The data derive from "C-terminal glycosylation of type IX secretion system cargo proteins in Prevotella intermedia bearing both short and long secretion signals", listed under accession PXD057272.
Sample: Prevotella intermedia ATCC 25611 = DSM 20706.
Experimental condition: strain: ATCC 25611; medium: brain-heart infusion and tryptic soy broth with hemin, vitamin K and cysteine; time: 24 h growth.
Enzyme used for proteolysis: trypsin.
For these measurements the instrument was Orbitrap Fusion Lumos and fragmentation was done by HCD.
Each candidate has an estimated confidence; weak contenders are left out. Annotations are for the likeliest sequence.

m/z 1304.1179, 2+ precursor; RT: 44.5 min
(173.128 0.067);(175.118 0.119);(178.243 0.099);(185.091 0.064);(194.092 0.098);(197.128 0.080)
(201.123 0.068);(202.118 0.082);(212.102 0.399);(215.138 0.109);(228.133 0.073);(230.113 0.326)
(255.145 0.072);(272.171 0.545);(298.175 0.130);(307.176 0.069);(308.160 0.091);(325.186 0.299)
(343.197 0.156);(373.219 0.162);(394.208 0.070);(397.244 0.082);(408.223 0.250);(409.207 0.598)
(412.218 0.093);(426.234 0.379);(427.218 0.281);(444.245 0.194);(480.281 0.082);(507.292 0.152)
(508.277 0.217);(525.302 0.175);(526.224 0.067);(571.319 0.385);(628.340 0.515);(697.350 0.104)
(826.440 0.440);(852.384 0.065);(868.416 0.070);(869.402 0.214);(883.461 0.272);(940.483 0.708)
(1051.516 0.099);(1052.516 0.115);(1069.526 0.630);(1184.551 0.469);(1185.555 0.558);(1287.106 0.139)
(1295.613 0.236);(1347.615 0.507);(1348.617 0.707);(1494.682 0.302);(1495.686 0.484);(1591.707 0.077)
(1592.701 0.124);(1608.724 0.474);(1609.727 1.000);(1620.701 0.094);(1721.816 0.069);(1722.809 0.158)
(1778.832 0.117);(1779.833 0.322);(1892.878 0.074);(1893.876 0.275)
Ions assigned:
175.118	y1 +R
272.171	y2 +P
373.219	y3 +T
571.319	y5 +PT
628.340	y6 +G
826.440	y8 +PT
883.461	y9 +G
940.483	y10 +G
1069.526	y11 +E
1184.551	y12 +D
1347.615	y13 +Y
1494.682	y14 +F
1608.724	y15 +N
1721.816	y16 +I
1778.832	y17 +G
1892.878	y18 +N
230.113	b2 +QT
343.197	b3 +I
444.245	b4 +T
255.145	y2-NH3
1051.516	y11-H2O
1591.707	y15-NH3
212.102	b2-H2O
325.186	b3-H2O
426.234	b4-H2O
427.218	b4-NH3
525.302	b5-H2O
697.350	b7-H2O
868.416	b9-H2O
869.402	b9-NH3
202.118	a2
1295.613	prec-NH3++
173.128	int(TV-CO)
197.128	int(TI-H2O)
201.123	int(TV)
215.138	int(TI)
228.133	int(IN)
1052.516	y11-H2O M+1
1185.555	y12 M+1
1348.617	y13 M+1
1495.686	y14 M+1
1592.701	y15-NH3 M+1
Top candidate: QTITVGDNGINFYDEGGPTGPTTPR
Certainty: 0.99
Close rivals: none found
Modified residues: none; Matched intensity: 73%; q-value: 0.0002; Residues the ladder does not order: Q1-T2, V5-D7, P18-T19, P21-T22